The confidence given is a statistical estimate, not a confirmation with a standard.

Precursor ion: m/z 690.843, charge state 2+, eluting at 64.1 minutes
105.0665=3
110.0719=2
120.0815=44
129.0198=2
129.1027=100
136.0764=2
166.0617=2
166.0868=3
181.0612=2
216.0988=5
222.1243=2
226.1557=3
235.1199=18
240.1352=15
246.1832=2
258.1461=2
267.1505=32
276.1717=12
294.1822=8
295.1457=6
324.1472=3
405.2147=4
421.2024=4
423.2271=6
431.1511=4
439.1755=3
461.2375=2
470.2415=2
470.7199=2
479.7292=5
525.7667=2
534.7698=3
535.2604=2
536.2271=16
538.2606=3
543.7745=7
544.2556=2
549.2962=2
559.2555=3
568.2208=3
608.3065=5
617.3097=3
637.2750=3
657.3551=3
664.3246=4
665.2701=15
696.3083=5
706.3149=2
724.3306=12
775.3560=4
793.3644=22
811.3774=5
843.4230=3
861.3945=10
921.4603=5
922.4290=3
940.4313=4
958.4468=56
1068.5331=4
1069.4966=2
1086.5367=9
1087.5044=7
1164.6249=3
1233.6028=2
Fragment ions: y1+ +F = 166.0868, y2+ +K = 294.1822, y3+ +E = 423.2271, y4+ +D = 538.2606, y5+ +W = 724.3306, y6+ +H = 861.3945, y8+ +KP = 1086.5367, y8++ = 543.7745, y9+ +F = 1233.6028, y9++ = 617.3097, b2+ +FF = 295.1457, b5+ +KPH = 657.3551, b6+ +W = 843.4230, b7+ +D = 958.4468, b7++ = 479.7292, b8+ +E = 1087.5044, b8++ = 544.2556, b9++ +K = 608.3065, y2-H2O+ = 276.1717, y3-H2O+ = 405.2147, y5-H2O+ = 706.3149, y8-H2O+ = 1068.5331, y8-H2O++ = 534.7698, y8-NH3++ = 535.2604, b7-H2O++ = 470.7199, b8-H2O+ = 1069.4966, a2+ = 267.1505, int KP = 226.1557, int PH = 235.1199, int EK-H2O = 240.1352, int EK = 258.1461, int HW = 324.1472, int PHW = 421.2024, int HWD = 439.1755, int PHWD = 536.2271, int KPHW = 549.2962, int WDEK = 559.2555, int HWDE = 568.2208, int PHWDE = 665.2701, int PHWDEK = 793.3644, imm. H = 110.0719, imm. F = 120.0815
Assignment: FFKPHWDEKF
Certainty: 99%
Runners-up: none
Matched intensity: 69% | Observed mass: 1379.671 Da

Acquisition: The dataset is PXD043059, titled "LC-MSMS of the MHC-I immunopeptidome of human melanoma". Taxonomy: Homo sapiens. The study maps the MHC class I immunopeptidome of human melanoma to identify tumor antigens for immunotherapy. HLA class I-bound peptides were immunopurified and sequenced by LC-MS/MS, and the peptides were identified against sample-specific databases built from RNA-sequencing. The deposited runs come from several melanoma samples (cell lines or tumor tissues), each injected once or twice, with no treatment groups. Conditions of this sample: extract: MHC class I immunoprecipitated peptides. The peptides went into the measurement without being digested by a protease. Data acquired on orbitrap.